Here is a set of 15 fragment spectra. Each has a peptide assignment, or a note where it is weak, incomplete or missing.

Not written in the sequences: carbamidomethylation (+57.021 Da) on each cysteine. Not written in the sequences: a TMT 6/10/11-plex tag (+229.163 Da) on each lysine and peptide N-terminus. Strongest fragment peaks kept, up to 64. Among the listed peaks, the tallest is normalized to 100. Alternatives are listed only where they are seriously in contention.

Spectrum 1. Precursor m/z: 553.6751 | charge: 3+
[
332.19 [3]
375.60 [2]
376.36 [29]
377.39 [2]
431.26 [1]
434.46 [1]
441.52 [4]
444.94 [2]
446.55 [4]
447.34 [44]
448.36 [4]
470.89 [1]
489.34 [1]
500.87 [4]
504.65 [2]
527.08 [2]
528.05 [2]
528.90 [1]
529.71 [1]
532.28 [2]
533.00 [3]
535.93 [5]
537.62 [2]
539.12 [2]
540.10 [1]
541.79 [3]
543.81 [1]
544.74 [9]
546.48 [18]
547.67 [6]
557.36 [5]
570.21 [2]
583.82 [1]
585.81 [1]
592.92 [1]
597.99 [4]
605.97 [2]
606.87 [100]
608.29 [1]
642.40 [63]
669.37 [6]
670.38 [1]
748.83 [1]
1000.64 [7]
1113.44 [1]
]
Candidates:
* NILVSEDLVAK - firm, 99%
Matched peaks: [(376.36, "y1"), (447.34, "y2"), (546.48, "y3"), (669.37, "b4"), (1000.64, "b7"), (500.87, "b7(2+)"), (557.36, "b8(2+)"), (606.87, "b9(2+)"), (642.40, "b10(2+)"), (597.99, "b9-H2O(2+)"), (377.39, "y1 M+1"), (448.36, "y2 M+1"), (547.67, "y3 M+1"), (670.38, "b4 M+1")]

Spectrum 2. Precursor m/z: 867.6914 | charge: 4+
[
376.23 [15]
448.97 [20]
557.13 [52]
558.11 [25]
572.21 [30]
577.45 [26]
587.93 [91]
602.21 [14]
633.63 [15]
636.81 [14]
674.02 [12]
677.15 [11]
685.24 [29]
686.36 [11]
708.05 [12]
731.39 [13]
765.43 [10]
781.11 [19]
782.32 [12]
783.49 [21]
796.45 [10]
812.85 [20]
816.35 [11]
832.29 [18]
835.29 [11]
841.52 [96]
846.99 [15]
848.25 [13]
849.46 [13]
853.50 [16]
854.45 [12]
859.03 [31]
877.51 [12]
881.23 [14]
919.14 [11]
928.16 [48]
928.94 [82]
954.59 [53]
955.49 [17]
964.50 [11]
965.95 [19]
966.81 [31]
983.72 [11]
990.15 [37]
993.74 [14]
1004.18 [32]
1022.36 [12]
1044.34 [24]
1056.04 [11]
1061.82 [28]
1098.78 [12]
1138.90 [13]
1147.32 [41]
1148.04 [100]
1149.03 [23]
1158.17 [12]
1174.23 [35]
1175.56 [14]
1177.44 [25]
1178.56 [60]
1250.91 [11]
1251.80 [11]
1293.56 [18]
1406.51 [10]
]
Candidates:
* LLAAGQLADALSQFHAAVDGDPDNYIAYYR - good, 90%
Matched peaks: [(572.21, "y4"), (685.24, "y5"), (848.25, "y6"), (1174.23, "y9"), (587.93, "y9(2+)"), (674.02, "y11(2+)"), (731.39, "y12(2+)"), (816.35, "y14(2+)"), (993.74, "y17(2+)"), (1158.17, "y20(2+)"), (1250.91, "y22(2+)"), (783.49, "b6"), (919.14, "b16(2+)"), (954.59, "b17(2+)"), (1004.18, "b18(2+)"), (1061.82, "b19(2+)"), (1148.04, "b21(2+)"), (765.43, "b6-H2O"), (686.36, "y5 M+1")]

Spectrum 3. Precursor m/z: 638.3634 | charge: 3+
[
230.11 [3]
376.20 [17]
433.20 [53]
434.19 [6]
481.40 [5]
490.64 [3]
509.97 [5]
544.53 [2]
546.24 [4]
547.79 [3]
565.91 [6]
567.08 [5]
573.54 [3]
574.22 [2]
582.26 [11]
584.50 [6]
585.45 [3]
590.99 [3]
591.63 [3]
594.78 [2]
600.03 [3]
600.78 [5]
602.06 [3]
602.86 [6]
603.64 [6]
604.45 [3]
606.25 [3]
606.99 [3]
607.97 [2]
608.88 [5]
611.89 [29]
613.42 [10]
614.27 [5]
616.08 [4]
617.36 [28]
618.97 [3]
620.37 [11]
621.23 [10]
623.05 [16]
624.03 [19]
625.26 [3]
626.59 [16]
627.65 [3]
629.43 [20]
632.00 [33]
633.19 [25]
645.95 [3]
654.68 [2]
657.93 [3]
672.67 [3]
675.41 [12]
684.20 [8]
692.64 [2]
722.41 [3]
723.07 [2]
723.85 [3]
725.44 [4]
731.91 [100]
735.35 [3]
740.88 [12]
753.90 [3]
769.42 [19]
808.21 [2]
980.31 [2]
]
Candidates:
* VYSTNSVNSVSLGK - good, 90%
Matched peaks: [(376.20, "y1"), (433.20, "y2"), (546.24, "y3"), (617.36, "y10(2+)"), (980.31, "b7"), (684.20, "b11(2+)"), (740.88, "b12(2+)"), (769.42, "b13(2+)"), (582.26, "b9-H2O(2+)"), (632.00, "b10-H2O(2+)"), (675.41, "b11-H2O(2+)"), (731.91, "b12-H2O(2+)"), (434.19, "y2 M+1")]

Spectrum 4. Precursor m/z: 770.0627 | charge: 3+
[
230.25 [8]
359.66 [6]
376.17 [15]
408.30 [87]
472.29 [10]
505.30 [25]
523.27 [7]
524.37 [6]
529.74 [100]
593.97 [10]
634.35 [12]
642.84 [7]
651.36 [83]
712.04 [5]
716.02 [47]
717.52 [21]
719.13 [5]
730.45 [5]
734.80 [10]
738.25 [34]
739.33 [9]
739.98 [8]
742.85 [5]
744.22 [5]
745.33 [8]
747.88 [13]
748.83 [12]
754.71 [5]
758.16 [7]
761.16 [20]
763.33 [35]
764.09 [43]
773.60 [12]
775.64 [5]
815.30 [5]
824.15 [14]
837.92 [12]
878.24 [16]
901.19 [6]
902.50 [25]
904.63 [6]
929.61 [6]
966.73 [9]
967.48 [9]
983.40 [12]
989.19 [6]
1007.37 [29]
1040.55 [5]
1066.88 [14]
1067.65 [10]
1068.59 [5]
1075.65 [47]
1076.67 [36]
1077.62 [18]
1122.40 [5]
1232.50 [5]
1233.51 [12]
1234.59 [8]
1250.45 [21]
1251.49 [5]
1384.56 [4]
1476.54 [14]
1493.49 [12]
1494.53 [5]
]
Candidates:
* LKDQDQDEDEEEK - firm, 99%
Matched peaks: [(376.17, "y1"), (505.30, "y2"), (634.35, "y3"), (763.33, "y4"), (878.24, "y5"), (1007.37, "y6"), (1122.40, "y7"), (1250.45, "y8"), (1493.49, "y10"), (983.40, "y12(2+)"), (815.30, "b3"), (408.30, "b3(2+)"), (472.29, "b4(2+)"), (529.74, "b5(2+)"), (593.97, "b6(2+)"), (651.36, "b7(2+)"), (716.02, "b8(2+)"), (773.60, "b9(2+)"), (837.92, "b10(2+)"), (902.50, "b11(2+)"), (966.73, "b12(2+)"), (745.33, "y4-H2O"), (1232.50, "y8-H2O"), (1476.54, "y10-NH3"), (738.25, "y10-H2O(2+)"), (1040.55, "b5-H2O"), (764.09, "prec-H2O(3+)"), (1251.49, "y8 M+1"), (1494.53, "y10 M+1")]

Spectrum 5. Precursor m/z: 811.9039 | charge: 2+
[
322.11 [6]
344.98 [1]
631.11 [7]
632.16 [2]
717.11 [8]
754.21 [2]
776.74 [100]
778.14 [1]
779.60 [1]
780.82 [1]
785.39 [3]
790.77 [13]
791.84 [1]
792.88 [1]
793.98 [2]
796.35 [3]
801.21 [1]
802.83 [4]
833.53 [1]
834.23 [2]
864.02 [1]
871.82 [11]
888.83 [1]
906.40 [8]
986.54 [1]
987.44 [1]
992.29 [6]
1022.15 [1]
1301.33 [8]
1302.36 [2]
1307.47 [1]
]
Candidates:
* DLGSDFQPPDFR - good, 90%
Matched peaks: [(322.11, "y2"), (631.11, "y5"), (906.40, "y7"), (717.11, "b5"), (992.29, "b7"), (1301.33, "b10"), (802.83, "prec-H2O(2+)"), (632.16, "y5 M+1"), (1302.36, "b10 M+1")]

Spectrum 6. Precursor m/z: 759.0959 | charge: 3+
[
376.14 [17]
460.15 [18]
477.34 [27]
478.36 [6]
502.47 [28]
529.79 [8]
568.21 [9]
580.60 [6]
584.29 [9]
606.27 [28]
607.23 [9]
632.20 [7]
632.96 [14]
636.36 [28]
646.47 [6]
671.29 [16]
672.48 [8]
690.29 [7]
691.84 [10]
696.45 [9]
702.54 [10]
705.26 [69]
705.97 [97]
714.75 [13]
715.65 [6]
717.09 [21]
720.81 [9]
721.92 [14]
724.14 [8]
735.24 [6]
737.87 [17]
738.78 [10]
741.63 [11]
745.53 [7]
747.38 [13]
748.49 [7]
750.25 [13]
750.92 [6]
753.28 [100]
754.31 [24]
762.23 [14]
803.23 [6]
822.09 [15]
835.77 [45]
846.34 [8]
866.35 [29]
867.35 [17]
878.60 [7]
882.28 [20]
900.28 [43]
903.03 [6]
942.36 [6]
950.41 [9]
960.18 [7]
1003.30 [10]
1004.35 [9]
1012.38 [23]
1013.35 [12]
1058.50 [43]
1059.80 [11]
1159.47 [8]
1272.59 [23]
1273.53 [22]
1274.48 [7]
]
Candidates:
* QLLSPEDFLHLFETK - firm, 99%
Matched peaks: [(376.14, "y1"), (477.34, "y2"), (606.27, "y3"), (753.28, "y4"), (866.35, "y5"), (632.20, "y8(2+)"), (690.29, "y9(2+)"), (846.34, "y12(2+)"), (903.03, "y13(2+)"), (584.29, "b3"), (671.29, "b4"), (1012.38, "b7"), (1159.47, "b8"), (1272.59, "b9"), (705.26, "b10(2+)"), (835.77, "b12(2+)"), (900.28, "b13(2+)"), (735.24, "y4-H2O"), (696.45, "b10-H2O(2+)"), (460.15, "y2-NH3 or y9(3+)"), (950.41, "b14(2+) or y14-H2O(2+)"), (478.36, "y2 M+1"), (607.23, "y3 M+1"), (672.48, "b4 M+1"), (867.35, "y5 M+1"), (1013.35, "b7 M+1"), (1273.53, "b9 M+1")]

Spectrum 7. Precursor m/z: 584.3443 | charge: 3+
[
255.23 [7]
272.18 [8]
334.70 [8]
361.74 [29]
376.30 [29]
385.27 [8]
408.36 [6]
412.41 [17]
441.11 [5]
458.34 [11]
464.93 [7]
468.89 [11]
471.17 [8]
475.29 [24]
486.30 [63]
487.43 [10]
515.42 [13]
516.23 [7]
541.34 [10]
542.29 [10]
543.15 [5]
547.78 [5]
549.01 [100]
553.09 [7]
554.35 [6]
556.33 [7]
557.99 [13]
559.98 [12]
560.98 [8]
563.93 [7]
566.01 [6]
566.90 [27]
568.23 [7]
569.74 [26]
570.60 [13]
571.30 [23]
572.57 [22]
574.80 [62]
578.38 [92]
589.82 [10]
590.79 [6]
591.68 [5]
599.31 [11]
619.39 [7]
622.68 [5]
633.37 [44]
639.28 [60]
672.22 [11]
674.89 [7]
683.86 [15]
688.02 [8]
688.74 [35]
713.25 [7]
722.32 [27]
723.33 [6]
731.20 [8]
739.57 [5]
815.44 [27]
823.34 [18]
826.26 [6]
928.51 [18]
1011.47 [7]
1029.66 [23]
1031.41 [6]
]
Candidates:
* NNLPFLTHVTLPR - firm, 99%
Matched peaks: [(272.18, "y2"), (385.27, "y3"), (486.30, "y4"), (722.32, "y6"), (361.74, "y6(2+)"), (823.34, "y7"), (412.41, "y7(2+)"), (468.89, "y8(2+)"), (458.34, "b2"), (571.30, "b3"), (815.44, "b5"), (928.51, "b6"), (464.93, "b6(2+)"), (1029.66, "b7"), (515.42, "b7(2+)"), (633.37, "b9(2+)"), (683.86, "b10(2+)"), (441.11, "b2-NH3"), (554.35, "b3-NH3"), (574.80, "b8-H2O(2+)"), (674.89, "b10-H2O(2+)"), (578.38, "prec-H2O(3+)"), (487.43, "y4 M+1"), (723.33, "y6 M+1")]

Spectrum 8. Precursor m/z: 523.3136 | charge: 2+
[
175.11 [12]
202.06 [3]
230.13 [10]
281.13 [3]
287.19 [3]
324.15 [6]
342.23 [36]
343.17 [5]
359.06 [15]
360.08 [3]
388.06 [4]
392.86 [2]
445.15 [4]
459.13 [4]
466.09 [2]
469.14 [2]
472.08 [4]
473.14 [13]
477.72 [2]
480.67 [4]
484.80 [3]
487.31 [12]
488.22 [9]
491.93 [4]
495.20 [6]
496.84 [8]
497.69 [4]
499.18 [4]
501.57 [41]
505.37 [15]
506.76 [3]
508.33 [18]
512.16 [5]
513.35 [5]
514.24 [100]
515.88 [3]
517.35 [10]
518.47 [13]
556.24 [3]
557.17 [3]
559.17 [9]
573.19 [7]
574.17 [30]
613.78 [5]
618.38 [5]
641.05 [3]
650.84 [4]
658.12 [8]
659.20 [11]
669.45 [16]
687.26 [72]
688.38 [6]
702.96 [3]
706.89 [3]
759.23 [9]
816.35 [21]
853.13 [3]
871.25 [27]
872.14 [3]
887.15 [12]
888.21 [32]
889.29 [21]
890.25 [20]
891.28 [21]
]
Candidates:
* GTVSLPSR - firm, 99%
Matched peaks: [(175.11, "y1"), (359.06, "y3"), (472.08, "y4"), (559.17, "y5"), (658.12, "y6"), (759.23, "y7"), (287.19, "b1"), (388.06, "b2"), (487.31, "b3"), (574.17, "b4"), (687.26, "b5"), (871.25, "b7"), (469.14, "b3-H2O"), (556.24, "b4-H2O"), (459.13, "a3"), (514.24, "prec-H2O(2+)"), (688.38, "b5 M+1"), (872.14, "b7 M+1")]

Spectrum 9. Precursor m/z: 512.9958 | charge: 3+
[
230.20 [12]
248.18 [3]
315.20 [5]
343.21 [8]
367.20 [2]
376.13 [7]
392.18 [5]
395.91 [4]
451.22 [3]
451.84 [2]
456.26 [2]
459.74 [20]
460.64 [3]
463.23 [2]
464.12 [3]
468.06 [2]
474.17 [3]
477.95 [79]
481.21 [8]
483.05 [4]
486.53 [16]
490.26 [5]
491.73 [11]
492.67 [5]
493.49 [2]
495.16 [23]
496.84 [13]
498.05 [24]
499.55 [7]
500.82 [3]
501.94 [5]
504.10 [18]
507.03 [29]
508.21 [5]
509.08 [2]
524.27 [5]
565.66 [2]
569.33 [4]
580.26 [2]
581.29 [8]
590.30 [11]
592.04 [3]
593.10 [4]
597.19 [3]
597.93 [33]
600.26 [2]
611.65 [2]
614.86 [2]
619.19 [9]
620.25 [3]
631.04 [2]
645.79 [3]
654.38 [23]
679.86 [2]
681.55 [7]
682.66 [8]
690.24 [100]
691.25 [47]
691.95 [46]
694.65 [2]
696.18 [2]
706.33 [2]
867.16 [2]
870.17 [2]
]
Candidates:
* IFEQGKK - good, 90%
Matched peaks: [(376.13, "y1"), (459.74, "y4(2+)"), (524.27, "y5(2+)"), (597.93, "y6(2+)"), (343.21, "b1"), (490.26, "b2"), (619.19, "b3"), (581.29, "b6(2+)"), (315.20, "a1"), (507.03, "prec-H2O(3+)"), (620.25, "b3 M+1")]

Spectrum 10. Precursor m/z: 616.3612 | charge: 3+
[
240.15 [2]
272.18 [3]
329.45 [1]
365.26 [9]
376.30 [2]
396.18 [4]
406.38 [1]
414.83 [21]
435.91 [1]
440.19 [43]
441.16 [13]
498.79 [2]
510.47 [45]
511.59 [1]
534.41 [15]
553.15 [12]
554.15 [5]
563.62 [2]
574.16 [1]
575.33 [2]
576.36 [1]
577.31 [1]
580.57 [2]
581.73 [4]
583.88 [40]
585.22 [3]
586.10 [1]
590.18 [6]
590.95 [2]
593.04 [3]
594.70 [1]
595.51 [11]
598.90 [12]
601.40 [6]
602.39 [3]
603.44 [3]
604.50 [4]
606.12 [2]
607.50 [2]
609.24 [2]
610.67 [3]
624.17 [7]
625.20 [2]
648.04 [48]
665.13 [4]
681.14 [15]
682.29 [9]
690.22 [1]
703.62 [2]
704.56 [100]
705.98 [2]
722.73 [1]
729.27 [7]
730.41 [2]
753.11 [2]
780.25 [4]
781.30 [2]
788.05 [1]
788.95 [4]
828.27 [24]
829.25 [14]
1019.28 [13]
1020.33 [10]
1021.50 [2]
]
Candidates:
* VSAGNAVPAAVGAIPAPR - firm, 99%
Matched peaks: [(440.19, "y4"), (553.15, "y5"), (624.17, "y6"), (681.14, "y7"), (780.25, "y8"), (1019.28, "y11"), (510.47, "y11(2+)"), (595.51, "y13(2+)"), (729.27, "b6"), (365.26, "b6(2+)"), (828.27, "b7"), (414.83, "b7(2+)"), (534.41, "b10(2+)"), (583.88, "b11(2+)"), (648.04, "b13(2+)"), (704.56, "b14(2+)"), (441.16, "y4 M+1"), (554.15, "y5 M+1"), (625.20, "y6 M+1"), (730.41, "b6 M+1"), (781.30, "y8 M+1"), (829.25, "b7 M+1"), (1020.33, "y11 M+1")]

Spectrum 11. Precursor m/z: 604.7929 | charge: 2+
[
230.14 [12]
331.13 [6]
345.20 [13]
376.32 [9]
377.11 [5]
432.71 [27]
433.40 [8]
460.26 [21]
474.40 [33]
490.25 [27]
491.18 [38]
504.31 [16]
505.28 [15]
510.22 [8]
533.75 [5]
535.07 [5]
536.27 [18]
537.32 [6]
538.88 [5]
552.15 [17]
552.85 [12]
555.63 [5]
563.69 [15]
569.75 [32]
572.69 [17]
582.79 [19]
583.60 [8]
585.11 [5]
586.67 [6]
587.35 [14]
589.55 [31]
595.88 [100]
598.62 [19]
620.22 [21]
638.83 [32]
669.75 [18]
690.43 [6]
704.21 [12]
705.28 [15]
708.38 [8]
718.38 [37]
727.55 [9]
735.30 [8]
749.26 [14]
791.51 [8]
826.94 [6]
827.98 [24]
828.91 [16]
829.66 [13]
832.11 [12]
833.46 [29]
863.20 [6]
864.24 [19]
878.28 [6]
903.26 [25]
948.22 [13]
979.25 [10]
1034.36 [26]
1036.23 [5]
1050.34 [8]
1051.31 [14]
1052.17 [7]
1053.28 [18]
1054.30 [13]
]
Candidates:
* TEEENAMR - firm, 99%
Matched peaks: [(491.18, "y4"), (620.22, "y5"), (749.26, "y6"), (878.28, "y7"), (331.13, "b1"), (460.26, "b2"), (718.38, "b4"), (903.26, "b6"), (1034.36, "b7"), (690.43, "a4"), (595.88, "prec-H2O(2+)")]

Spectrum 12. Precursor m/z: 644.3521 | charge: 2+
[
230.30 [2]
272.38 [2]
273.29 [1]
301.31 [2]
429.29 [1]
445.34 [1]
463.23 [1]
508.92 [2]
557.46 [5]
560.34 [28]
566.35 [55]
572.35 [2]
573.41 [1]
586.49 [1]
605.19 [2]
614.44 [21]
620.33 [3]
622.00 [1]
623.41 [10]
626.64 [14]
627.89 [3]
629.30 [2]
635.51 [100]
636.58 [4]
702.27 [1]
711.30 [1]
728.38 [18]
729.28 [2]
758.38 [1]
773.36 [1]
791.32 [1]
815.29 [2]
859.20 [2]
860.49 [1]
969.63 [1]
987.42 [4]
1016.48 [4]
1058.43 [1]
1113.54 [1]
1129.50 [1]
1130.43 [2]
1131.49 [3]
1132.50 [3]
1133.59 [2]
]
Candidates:
* AGSDAAASRPR - firm, 99%
Matched peaks: [(272.38, "y2"), (728.38, "y7"), (987.42, "y10"), (301.31, "b1"), (560.34, "b4"), (1016.48, "b9"), (508.92, "b9(2+)"), (557.46, "b10(2+)"), (635.51, "prec-H2O(2+)"), (729.28, "y7 M+1")]

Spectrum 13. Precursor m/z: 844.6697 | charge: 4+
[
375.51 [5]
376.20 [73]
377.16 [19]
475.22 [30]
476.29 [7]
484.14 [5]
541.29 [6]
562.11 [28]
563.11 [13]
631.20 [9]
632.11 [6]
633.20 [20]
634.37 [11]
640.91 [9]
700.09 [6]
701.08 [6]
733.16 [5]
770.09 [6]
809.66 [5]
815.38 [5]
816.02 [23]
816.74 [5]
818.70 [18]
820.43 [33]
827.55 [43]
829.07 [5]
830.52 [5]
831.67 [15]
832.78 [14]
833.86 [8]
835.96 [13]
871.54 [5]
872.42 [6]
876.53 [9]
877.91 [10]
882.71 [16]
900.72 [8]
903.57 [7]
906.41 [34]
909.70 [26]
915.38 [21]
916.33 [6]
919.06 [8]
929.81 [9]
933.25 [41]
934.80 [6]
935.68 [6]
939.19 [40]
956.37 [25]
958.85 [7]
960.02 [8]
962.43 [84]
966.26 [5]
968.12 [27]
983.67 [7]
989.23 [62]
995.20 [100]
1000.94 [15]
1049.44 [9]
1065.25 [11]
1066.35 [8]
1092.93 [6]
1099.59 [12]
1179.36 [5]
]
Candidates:
* NSSLS(ph)PGLNTSNGDGSETETTSAILASVK - tentative, 45%
* NSSLSPGLNT(ph)SNGDGSETETTSAILASVK - speculative, 5%
* NSSLSPGLNTS(ph)NGDGSETETTSAILASVK - speculative, 5%
* NSS(ph)LSPGLNTSNGDGSETETTSAILASVK - speculative, 5%
The peaks do not settle the modification site.
Matched peaks (top candidate): [(376.20, "y1"), (475.22, "y2"), (562.11, "y3"), (633.20, "y4"), (631.20, "b4"), (1065.25, "b8"), (1179.36, "b9"), (640.91, "b10(2+)"), (827.55, "b14(2+)"), (820.43, "prec-H3PO4(4+)"), (377.16, "y1 M+1"), (476.29, "y2 M+1"), (563.11, "y3 M+1"), (1066.35, "b8 M+1")]

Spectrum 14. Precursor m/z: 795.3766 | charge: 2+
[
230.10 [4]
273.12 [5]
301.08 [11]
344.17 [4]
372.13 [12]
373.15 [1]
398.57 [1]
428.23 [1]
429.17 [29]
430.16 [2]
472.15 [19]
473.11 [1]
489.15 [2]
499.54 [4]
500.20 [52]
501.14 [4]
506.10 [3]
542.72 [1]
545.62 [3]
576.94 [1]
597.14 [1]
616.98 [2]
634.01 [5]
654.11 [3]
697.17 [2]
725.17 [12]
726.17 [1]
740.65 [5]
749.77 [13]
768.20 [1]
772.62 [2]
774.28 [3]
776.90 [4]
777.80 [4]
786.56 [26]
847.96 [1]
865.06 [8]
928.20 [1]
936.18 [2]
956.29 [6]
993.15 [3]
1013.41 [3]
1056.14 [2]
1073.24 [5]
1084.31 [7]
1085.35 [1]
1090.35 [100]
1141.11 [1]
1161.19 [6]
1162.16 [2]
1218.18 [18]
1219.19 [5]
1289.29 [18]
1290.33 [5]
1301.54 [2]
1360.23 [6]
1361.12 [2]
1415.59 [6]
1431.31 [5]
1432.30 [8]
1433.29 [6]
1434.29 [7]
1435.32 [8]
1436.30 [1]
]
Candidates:
* AAGAPGAACGAGCNR - firm, 99%
Matched peaks: [(506.10, "y4"), (634.01, "y6"), (865.06, "y8"), (936.18, "y9"), (993.15, "y10"), (1090.35, "y11"), (545.62, "y11(2+)"), (1161.19, "y12"), (1218.18, "y13"), (1289.29, "y14"), (301.08, "b1"), (372.13, "b2"), (429.17, "b3"), (500.20, "b4"), (654.11, "b6"), (725.17, "b7"), (956.29, "b9"), (1013.41, "b10"), (1084.31, "b11"), (1415.59, "b14"), (1073.24, "y11-NH3"), (273.12, "a1"), (344.17, "a2"), (472.15, "a4"), (697.17, "a7"), (373.15, "b2 M+1"), (430.16, "b3 M+1"), (501.14, "b4 M+1"), (726.17, "b7 M+1"), (1085.35, "b11 M+1"), (1162.16, "y12 M+1"), (1219.19, "y13 M+1"), (1290.33, "y14 M+1")]

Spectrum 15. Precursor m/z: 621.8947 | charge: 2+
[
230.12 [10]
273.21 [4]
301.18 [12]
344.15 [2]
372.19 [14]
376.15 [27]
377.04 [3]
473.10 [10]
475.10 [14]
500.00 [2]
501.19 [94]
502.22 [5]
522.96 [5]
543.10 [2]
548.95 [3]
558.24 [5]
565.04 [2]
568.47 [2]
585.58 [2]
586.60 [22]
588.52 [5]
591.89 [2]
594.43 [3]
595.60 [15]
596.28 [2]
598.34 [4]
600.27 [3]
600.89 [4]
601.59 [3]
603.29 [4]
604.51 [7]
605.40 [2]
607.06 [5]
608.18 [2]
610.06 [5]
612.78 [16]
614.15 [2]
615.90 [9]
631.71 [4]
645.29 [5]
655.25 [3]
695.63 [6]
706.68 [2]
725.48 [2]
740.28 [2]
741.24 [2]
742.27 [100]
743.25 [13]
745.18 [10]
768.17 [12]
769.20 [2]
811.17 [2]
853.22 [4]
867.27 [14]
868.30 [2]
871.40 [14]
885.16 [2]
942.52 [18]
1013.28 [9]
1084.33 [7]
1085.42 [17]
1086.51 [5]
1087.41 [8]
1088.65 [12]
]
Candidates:
* AAEPGLVK - firm, 99%
Matched peaks: [(376.15, "y1"), (475.10, "y2"), (645.29, "y4"), (742.27, "y5"), (871.40, "y6"), (942.52, "y7"), (301.18, "b1"), (372.19, "b2"), (501.19, "b3"), (598.34, "b4"), (655.25, "b5"), (768.17, "b6"), (867.27, "b7"), (273.21, "a1"), (344.15, "a2"), (473.10, "a3"), (612.78, "prec-H2O(2+)"), (377.04, "y1 M+1"), (502.22, "b3 M+1"), (743.25, "y5 M+1"), (769.20, "b6 M+1"), (868.30, "b7 M+1")]

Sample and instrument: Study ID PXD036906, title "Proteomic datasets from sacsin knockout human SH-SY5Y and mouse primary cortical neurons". Sample from Mus musculus. enzyme=trypsin. Fragmentation: CID. The fragment scans are low resolution (about ±0.5 m/z).